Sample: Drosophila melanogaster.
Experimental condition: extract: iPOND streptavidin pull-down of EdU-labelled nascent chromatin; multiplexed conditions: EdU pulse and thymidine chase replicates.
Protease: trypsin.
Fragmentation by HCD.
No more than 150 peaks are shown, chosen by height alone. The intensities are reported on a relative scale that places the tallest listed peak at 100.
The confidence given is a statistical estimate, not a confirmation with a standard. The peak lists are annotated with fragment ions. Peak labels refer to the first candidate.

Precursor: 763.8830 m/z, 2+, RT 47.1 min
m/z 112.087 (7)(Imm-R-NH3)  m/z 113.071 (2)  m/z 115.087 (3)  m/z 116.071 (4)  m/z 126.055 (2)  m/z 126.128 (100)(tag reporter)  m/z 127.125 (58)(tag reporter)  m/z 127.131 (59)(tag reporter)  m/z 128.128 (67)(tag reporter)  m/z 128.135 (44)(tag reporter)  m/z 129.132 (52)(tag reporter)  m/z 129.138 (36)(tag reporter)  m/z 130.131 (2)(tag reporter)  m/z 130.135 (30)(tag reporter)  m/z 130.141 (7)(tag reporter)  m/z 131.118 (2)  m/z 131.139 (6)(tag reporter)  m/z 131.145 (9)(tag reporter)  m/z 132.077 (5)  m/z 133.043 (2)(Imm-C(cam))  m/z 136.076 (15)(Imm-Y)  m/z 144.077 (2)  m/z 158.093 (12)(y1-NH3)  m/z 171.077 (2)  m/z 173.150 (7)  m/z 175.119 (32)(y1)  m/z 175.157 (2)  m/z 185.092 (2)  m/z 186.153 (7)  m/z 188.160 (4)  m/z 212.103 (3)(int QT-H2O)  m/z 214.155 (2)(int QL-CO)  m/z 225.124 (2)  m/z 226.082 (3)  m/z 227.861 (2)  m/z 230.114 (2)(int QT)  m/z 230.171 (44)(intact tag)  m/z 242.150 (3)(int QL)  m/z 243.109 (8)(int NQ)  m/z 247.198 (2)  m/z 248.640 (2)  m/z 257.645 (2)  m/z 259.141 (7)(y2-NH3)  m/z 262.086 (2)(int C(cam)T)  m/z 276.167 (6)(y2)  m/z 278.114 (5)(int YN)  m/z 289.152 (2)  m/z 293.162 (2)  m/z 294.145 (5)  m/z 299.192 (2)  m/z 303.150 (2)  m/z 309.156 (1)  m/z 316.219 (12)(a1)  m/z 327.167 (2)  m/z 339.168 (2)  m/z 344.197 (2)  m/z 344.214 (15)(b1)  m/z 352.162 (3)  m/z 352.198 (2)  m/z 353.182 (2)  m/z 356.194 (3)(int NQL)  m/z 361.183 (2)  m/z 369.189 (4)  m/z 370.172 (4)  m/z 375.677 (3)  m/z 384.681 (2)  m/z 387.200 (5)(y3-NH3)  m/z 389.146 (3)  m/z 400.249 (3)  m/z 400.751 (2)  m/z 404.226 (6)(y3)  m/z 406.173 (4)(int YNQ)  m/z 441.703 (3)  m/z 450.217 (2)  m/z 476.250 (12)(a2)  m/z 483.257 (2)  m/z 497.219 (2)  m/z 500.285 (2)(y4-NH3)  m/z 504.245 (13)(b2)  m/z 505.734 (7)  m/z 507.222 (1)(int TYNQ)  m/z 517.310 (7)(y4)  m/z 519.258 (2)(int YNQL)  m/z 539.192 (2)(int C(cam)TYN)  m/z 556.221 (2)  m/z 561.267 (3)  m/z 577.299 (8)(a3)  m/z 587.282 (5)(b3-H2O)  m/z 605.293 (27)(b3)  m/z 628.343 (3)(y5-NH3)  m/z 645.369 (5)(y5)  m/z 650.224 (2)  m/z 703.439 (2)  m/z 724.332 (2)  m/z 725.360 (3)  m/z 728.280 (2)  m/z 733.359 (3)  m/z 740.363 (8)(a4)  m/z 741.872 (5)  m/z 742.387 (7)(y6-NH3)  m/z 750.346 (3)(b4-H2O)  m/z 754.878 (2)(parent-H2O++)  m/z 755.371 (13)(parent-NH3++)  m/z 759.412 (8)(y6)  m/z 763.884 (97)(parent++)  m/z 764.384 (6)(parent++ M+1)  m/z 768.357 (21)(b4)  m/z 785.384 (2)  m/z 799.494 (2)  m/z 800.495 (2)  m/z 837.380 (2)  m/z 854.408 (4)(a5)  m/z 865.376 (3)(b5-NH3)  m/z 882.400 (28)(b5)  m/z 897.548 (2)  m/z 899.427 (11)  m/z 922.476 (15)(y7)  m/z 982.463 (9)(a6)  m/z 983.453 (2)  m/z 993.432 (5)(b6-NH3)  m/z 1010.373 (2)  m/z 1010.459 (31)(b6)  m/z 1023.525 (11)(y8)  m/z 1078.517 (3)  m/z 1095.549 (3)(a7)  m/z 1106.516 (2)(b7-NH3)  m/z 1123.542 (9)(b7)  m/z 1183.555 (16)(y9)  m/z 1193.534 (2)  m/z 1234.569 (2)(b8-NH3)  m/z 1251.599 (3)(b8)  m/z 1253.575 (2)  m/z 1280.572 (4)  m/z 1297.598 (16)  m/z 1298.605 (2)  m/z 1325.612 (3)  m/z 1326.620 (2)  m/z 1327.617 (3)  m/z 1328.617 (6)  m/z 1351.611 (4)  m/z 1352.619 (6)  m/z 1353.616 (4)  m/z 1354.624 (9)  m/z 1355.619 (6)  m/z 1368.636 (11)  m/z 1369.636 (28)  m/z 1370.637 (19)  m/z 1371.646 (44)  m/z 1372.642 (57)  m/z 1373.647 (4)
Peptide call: (tmt)-NC(cam)TYNQLQTR
How sure: 99%
Share of listed intensity explained: 73%; Cleavages seen: 9 of 9; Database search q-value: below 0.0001; From protein: Transcription elongation factor S-II (TfIIS, P20232); Location: 282-291; Observed mass: 1525.751 Da